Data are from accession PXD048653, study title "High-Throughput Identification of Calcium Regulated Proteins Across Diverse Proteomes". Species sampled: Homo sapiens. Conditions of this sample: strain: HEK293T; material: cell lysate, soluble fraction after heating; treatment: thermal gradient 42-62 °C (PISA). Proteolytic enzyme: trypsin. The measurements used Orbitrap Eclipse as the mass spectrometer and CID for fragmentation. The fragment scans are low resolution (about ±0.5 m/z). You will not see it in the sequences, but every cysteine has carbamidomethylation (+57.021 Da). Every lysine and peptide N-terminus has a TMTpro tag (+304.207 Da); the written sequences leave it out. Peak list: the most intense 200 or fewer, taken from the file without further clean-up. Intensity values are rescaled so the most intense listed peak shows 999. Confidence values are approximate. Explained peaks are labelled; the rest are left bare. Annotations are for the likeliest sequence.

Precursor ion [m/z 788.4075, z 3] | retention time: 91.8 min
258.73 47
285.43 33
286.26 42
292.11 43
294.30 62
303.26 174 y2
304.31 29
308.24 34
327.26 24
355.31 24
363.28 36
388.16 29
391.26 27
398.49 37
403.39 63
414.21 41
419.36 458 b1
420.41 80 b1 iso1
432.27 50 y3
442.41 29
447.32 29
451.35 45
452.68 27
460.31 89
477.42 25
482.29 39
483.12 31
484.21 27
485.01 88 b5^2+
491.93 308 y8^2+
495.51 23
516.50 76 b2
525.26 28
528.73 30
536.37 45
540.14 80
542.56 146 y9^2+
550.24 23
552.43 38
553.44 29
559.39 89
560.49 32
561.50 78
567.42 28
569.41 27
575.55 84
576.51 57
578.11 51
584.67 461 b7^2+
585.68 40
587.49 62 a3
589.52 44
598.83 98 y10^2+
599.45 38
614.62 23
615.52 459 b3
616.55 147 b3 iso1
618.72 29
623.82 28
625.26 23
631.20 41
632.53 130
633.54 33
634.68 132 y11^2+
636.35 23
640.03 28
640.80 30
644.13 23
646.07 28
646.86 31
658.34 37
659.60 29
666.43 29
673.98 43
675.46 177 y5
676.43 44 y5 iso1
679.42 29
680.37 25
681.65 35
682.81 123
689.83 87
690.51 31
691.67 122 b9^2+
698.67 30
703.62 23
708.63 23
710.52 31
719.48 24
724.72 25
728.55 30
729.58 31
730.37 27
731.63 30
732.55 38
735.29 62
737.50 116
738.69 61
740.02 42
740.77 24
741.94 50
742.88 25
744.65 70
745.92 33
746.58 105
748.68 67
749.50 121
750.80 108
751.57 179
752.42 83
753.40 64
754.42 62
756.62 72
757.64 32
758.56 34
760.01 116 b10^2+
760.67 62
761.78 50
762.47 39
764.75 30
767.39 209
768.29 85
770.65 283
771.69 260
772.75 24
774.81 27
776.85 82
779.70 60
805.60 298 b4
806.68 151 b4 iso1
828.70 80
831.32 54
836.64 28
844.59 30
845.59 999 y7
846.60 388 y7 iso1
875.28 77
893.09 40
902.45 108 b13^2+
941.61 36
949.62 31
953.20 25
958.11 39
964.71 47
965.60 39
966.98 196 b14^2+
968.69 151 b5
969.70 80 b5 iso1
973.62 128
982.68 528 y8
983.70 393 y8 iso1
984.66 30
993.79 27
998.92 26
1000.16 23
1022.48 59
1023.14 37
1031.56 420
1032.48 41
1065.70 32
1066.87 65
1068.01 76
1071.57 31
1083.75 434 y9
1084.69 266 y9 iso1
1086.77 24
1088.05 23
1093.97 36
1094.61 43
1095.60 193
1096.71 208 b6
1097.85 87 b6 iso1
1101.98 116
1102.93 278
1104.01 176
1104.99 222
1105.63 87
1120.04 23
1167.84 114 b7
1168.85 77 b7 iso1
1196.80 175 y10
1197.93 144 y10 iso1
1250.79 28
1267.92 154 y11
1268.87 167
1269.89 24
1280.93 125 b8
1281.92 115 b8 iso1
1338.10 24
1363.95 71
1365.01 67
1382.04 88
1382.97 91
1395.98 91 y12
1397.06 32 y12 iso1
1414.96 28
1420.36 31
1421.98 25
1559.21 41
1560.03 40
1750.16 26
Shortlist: {"NPVW[Trp->Kynurenin]YQALTHGLNEEQR": "fairly high"}
Mods: oxidation to kynurenine on W4; Elemental formula: C98[13C]7H160N28[15N]2O32; Theoretical neutral mass: 2362.1990 Da; Error: +0.7 ppm; Backbone bonds with an ion: 14 of 16; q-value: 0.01; From protein: Importin-7 (IPO7, O95373); Taxon: Homo sapiens; Neutral mass: 2362.201 Da; Order taken from the database: G11-L12, Q16-R17